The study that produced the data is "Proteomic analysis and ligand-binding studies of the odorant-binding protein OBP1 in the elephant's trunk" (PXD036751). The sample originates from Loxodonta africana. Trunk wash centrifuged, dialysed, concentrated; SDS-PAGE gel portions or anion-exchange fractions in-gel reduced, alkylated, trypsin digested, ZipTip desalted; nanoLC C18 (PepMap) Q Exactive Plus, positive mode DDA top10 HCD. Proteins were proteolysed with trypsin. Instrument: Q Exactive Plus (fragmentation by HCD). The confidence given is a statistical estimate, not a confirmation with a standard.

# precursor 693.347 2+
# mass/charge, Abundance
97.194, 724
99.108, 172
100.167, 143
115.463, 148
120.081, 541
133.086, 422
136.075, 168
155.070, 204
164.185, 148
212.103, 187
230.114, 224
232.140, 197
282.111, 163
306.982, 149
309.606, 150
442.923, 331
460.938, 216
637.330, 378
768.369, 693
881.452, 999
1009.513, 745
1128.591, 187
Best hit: GATFQLMELYGR, probability 99%
Calculated monoisotopic mass: 1384.6809 Da
Intensity explained: 57%
Cleavages seen: 6 of 11
Source protein: Lipocalin/cytosolic fatty-acid binding domain-containing protein (G3TW30)
Location: 116-127
Organism: Loxodonta africana
Cleavage: one end was not made by the enzyme
Fragment annotation: 120.081 Imm-F, 136.075 Imm-Y, 212.103 b3-H2O+, 230.114 b3+, 232.140 y2+, 637.330 y5+, 768.369 y6+, 881.452 y7+, 1009.513 y8+